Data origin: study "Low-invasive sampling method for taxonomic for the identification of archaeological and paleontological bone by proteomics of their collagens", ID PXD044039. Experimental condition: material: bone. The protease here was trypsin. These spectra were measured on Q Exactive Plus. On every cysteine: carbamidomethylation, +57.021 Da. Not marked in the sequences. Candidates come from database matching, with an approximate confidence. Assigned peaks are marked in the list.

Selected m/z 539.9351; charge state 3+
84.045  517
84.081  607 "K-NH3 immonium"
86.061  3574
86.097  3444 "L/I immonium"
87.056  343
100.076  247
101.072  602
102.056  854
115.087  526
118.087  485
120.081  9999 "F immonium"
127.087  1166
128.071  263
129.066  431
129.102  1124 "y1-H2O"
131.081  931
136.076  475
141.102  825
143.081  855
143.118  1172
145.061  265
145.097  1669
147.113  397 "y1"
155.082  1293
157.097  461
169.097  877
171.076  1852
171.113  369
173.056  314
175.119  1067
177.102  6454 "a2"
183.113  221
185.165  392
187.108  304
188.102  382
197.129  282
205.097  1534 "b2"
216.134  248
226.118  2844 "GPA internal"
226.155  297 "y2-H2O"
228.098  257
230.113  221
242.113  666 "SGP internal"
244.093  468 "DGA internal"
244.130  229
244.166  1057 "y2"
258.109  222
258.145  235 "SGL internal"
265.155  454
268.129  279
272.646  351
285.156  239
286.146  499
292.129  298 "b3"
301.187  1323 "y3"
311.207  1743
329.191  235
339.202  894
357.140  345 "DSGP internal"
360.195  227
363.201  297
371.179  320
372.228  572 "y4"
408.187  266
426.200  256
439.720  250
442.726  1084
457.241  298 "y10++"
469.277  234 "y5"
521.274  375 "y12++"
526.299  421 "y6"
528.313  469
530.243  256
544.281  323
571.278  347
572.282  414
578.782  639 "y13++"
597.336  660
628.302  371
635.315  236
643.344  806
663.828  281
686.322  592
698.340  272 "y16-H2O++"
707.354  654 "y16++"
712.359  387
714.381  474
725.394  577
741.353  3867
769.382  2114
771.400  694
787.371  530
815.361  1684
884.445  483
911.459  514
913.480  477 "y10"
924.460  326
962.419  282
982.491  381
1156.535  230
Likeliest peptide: GFSGLDGAKGDSGPAGPK
Confidence: near certain
Lower-ranked matches: none found
Elemental formula: C69H108N20O25
Calculated monoisotopic mass: 1616.7794 Da
Precursor mass error: +2.5 ppm
Intensity explained: 42%
Bonds covered: 11 of 17
Measured neutral mass: 1616.783 Da
Order not fixed by the main ion series: G1-F2, G4-L5, G7-A8, K9-S12